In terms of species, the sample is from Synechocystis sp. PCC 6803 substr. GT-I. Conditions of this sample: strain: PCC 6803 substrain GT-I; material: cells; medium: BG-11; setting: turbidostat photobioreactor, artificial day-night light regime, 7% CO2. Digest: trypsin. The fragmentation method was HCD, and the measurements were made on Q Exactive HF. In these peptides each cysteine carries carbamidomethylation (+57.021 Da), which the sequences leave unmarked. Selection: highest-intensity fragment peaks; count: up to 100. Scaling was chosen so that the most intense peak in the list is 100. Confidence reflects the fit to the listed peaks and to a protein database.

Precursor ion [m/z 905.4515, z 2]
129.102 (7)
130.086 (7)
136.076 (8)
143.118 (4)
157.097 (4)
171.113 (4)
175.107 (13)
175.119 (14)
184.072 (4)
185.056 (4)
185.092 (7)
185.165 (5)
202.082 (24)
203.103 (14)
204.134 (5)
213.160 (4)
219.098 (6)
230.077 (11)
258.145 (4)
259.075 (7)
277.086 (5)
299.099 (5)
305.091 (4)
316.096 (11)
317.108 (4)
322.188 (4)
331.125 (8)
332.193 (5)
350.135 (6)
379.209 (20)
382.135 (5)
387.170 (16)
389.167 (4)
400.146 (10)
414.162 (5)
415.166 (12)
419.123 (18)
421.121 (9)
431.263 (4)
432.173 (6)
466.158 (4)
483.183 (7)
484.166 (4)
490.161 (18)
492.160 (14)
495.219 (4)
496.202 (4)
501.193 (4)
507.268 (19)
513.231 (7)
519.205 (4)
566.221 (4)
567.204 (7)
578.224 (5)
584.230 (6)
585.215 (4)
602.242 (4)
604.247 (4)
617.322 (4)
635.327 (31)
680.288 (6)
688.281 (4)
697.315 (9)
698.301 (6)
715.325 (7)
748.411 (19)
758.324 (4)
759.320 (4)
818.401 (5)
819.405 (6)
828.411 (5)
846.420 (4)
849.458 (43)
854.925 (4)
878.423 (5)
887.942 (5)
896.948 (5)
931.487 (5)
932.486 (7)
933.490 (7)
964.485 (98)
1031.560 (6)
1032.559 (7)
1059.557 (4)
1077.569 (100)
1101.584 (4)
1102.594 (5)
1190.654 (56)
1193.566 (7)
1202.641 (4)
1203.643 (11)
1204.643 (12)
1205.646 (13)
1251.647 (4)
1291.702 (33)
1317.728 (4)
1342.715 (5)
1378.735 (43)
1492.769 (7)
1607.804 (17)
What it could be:
- TTN(deam)NSTLLDTIQQGFR - 0.90
- TTNN(deam)STLLDTIQQGFR - 0.10
Modifications: deamidation on N3
Molecular formula: C76H124N22O29
Calculated mass: 1808.8905 Da
Precursor error: -1.1 ppm
Explained intensity: 60%
Bonds covered: 15 of 15
Organism: Synechocystis sp.
Residues the ladder does not order: none
Fragment annotation under the best match: 175.119 [y1], 322.188 [y2], 379.209 [y3], 507.268 [y4], 635.327 [y5], 748.411 [y6], 849.458 [y7], 964.485 [y8], 1077.569 [y9], 1190.654 [y10], 1291.702 [y11], 1378.735 [y12], 1492.769 [y13], 1607.804 [y14], 854.925 [y15^2], 203.103 [b2], 432.173 [b4], 519.205 [b5], 846.420 [b8], 1059.557 [y9-H2O], 185.092 [b2-H2O], 414.162 [b4-H2O], 501.193 [b5-H2O], 602.242 [b6-H2O], 715.325 [b7-H2O], 828.411 [b8-H2O], 175.107 [a2], 896.948 [prec-NH3^2], 184.072 [int NS-H2O], 202.082 [int NS], 230.077 [int N(deam)N], 299.099 [int N(deam)NS-H2O], 317.108 [int N(deam)NS], 331.125 [int TN(deam)N]